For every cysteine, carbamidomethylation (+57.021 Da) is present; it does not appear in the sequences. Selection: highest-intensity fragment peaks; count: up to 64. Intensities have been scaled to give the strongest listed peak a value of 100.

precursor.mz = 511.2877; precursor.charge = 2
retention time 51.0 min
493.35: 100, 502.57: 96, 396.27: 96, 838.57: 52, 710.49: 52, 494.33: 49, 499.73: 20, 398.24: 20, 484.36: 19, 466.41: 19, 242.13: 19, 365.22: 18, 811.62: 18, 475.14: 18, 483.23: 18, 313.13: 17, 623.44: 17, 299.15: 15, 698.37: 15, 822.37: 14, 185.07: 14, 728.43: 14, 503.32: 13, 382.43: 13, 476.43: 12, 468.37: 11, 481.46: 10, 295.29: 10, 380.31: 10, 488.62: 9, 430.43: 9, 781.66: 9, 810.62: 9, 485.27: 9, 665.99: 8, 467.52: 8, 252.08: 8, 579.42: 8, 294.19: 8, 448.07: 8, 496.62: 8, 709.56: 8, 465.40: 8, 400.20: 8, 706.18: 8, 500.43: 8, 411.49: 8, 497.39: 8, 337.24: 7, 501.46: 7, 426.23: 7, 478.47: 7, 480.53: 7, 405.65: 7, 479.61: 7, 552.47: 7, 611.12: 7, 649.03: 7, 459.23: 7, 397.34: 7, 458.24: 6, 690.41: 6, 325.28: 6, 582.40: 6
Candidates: no reliable match

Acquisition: Sample origin: Staphylococcus aureus subsp. aureus str. Newman. The proteins were cleaved with trypsin. Fragmentation was done with CID. MS2 resolution: low (0.5 m/z tolerance).